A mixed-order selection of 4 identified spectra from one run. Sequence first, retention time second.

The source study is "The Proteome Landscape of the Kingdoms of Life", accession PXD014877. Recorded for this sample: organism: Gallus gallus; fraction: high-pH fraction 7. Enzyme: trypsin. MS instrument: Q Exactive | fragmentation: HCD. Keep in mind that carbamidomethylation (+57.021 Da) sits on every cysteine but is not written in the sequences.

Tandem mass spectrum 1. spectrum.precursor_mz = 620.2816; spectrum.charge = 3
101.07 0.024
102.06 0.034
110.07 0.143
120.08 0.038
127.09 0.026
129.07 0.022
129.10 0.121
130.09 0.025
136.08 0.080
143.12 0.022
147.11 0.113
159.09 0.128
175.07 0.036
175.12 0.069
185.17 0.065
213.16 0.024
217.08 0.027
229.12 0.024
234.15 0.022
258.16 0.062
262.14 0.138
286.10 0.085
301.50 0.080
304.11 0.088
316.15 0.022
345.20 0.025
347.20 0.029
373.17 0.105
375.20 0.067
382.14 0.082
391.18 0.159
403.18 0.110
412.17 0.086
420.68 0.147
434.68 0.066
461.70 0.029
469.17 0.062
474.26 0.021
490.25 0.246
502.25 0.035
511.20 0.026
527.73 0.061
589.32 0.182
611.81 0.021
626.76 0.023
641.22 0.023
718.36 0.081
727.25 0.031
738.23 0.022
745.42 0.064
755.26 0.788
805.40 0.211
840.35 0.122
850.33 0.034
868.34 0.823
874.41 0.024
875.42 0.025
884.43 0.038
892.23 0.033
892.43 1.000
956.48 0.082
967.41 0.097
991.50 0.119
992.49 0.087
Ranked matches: {"DEHSN[Deamidated]GNLVSSEVVEDK": "strong"}
Explained peaks:
- 892.43: y8
- 868.34: b8
- 755.26: b7
- 490.25: y4
- 805.40: y7
- 589.32: y5
- 391.18: y3
- 110.07: immonium H
- 262.14: y2
- 840.35: a8
- 129.10: y1-18
- 991.50: y9
- 147.11: y1
- 403.18: int. VSSE
- 373.17: y3-18
- 967.41: b9
- 304.11: int. SSE
- 286.10: int. SSE-18
- 382.14: b3
- 718.36: y6
- 434.68: b8^2
- 185.17: int. LV-28
- 469.17: b4
- 527.73: b10^2
- 175.07: int. SS
- 102.06: immonium E
- 850.33: b8-18
- 217.08: a2
- 130.09: y1-17
- 875.42: y8-17
- 874.41: y8-18
- 213.16: int. LV
- 229.12: int. EV
- 641.22: b6
- 626.76: b12-18^2
- 738.23: b7-17
- 316.15: int. SEV
Recorded at 75.2 min

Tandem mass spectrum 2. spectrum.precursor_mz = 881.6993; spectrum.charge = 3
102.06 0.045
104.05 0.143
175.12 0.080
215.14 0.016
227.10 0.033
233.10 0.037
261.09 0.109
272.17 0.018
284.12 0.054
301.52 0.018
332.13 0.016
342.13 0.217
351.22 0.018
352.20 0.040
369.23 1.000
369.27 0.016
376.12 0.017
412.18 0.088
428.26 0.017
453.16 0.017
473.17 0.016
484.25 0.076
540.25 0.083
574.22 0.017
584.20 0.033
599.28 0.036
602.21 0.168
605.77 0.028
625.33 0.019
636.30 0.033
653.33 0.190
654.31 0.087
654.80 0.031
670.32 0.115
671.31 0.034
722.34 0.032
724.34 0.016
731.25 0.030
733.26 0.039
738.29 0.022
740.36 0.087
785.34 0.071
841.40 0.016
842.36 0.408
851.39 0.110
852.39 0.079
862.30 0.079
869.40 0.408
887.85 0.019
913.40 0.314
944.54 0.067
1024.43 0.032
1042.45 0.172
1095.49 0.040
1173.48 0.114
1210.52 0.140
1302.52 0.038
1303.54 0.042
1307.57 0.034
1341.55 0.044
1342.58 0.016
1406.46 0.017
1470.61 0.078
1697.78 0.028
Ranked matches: {"PGEQQLSEPEDMEMEAGDADDPPR": "very strong"}
Explained peaks:
- 369.23: y3
- 842.36: y8
- 869.40: b8
- 913.40: y9
- 342.13: int. PED
- 653.33: b6
- 1042.45: y10
- 602.21: int. PEDME
- 104.05: immonium M
- 1210.52: b11
- 670.32: y6
- 1173.48: y11
- 851.39: b8-18
- 261.09: int. ME
- 412.18: b4
- 740.36: b7
- 540.25: b5
- 175.12: y1
- 1470.61: b13
- 484.25: y4
- 785.34: y7
- 284.12: b3
- 102.06: immonium E
- 1095.49: b10
- 352.20: y3-17
- 733.26: int. PEDMEM
- 1302.52: y12
- 233.10: int. ME-28
- 599.28: y5
- 227.10: int. EP
- 636.30: b6-17
- 1024.43: y10-18
- 887.85: y16^2
- 625.33: a6
- 351.22: y3-18
- 272.17: y2
- 376.12: int. EDM
- 332.13: int. MEA
- 841.40: a8
Recorded at 101.6 min

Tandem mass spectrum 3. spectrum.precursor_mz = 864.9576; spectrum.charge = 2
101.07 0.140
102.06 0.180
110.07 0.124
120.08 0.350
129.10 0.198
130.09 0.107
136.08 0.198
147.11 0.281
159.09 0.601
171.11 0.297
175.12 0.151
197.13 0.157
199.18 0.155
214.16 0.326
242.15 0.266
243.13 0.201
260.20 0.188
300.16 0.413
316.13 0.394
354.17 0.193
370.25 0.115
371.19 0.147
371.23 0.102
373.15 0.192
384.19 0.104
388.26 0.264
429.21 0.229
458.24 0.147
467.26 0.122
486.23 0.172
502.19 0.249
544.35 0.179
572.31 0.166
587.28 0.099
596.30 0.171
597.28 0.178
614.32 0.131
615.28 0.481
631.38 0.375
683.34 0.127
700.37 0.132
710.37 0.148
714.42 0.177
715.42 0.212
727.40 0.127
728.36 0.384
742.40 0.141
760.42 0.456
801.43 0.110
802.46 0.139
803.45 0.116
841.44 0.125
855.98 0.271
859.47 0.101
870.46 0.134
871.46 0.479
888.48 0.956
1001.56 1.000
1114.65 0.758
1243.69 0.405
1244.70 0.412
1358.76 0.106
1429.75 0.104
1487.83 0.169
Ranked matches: {"IGEWELIQESGVQLK": "very strong"}
Explained peaks:
- 1001.56: y9
- 888.48: y8
- 1114.65: y10
- 159.09: immonium W
- 615.28: b5
- 871.46: y8-17
- 760.42: y7
- 300.16: b3
- 1244.70: y11 13C
- 1243.69: y11
- 316.13: int. EW
- 728.36: b6
- 631.38: y6
- 214.16: int. IQ-28
- 171.11: b2
- 147.11: y1
- 242.15: int. IQ
- 388.26: y3
- 502.19: int. GEWE
- 429.21: int. WEL
- 243.13: int. EL
- 129.10: y1-18
- 260.20: y2
- 102.06: immonium E
- 544.35: y5
- 486.23: b4
- 101.07: immonium Q
- 870.46: y8-18
- 700.37: a6
- 841.44: b7
- 370.25: y3-18
- 130.09: y1-17
- 371.23: y3-17
- 587.28: a5
Recorded at 160.2 min

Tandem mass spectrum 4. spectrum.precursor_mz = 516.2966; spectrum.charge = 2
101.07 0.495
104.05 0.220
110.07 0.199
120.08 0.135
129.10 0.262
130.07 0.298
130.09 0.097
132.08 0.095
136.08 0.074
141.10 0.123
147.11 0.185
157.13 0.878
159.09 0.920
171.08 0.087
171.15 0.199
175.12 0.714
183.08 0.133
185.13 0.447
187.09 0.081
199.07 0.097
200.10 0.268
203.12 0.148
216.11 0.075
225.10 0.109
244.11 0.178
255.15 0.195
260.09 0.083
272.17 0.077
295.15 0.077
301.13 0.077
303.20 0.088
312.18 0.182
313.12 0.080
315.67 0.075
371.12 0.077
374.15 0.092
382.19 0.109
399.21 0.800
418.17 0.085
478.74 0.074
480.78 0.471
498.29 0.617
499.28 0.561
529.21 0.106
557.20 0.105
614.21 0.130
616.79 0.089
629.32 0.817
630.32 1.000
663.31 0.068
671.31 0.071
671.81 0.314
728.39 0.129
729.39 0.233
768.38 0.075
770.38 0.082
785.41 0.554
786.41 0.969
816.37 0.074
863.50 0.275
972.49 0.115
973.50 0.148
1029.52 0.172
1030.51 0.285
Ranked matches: {"APGNYLIGVK": "very strong"}
Explained peaks:
- 786.41: b8
- 480.78: y9^2
- 863.50: y8
- 129.10: y1-18
- 729.39: b7
- 147.11: y1
- 141.10: a2
- 130.09: y1-17
- 303.20: y3
- 136.08: immonium Y
Recorded at 91.4 min